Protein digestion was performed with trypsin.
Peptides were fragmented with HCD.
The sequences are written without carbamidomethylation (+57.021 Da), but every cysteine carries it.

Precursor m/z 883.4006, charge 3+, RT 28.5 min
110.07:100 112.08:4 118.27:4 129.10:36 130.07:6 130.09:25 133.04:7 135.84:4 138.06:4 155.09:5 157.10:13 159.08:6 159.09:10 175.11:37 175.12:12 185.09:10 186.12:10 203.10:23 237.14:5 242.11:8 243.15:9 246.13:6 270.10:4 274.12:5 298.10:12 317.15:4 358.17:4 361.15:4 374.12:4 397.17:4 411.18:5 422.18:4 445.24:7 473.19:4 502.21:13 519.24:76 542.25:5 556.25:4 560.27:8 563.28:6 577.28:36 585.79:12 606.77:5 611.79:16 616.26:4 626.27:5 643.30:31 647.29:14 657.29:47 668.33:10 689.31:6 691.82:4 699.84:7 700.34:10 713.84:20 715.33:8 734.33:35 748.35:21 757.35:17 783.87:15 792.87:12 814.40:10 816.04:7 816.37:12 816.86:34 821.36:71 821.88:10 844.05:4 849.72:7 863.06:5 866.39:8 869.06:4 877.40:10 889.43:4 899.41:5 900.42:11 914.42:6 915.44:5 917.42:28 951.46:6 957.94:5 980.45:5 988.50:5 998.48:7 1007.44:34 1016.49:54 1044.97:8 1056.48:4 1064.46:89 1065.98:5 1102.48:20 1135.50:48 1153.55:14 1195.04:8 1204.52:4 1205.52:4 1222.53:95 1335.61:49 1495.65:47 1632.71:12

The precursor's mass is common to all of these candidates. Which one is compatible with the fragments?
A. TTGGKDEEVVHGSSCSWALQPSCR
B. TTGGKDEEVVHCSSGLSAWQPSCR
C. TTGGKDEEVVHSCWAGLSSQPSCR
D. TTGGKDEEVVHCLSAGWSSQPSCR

D fits best. b and y ions matched: 21 for A, 23 for B, 26 for C and 35 for D.

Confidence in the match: very high, 99%
Annotation:
110.07 imm(H)
133.04 imm(C(cam))
159.08 int. TG
159.09 imm(W)
175.11 a2+
175.12 y1+
185.09 b2-H2O+
186.12 int. GK
203.10 b2+
237.14 int. VH
242.11 b3-H2O+
243.15 int. GGK
246.13 int. CL-CO
270.10 int. HC-CO
274.12 int. CL
298.10 int. HC
317.15 b4+
358.17 int. GGKD
361.15 int. CLS
374.12 int. DEE
397.17 int. VHC
411.18 y7++
422.18 y3+
445.24 b5+
473.19 int. DEEV
502.21 y4-NH3+
519.24 y4+
542.25 b6-H2O+
560.27 b6+
577.28 b11++
647.29 y5+
657.29 b12++
689.31 b7+
713.84 b13++
734.33 y6+
748.35 b14-H2O++
757.35 b14++
783.87 b15-H2O++
792.87 b15++
816.04 y22+++
816.37 y22+++ 13C
816.86 y14++
821.36 y7+
849.72 y23+++
866.39 y15++
877.40 precursor-H2O+++
889.43 a9+
899.41 b9-H2O+
914.42 b17++
917.42 b9+
957.94 b18++
980.45 y17++
988.50 a10+
998.48 b10-H2O+
1007.44 y8+
1016.49 b10+
1044.97 y18++
1056.48 b20-H2O++
1064.46 y9+
1102.48 y19++
1135.50 y10+
1153.55 b11+
1195.04 y21++
1204.52 y11-H2O+
1205.52 y11-H2O+ 13C
1222.53 y11+
1335.61 y12+
1495.65 y13+
1632.71 y14+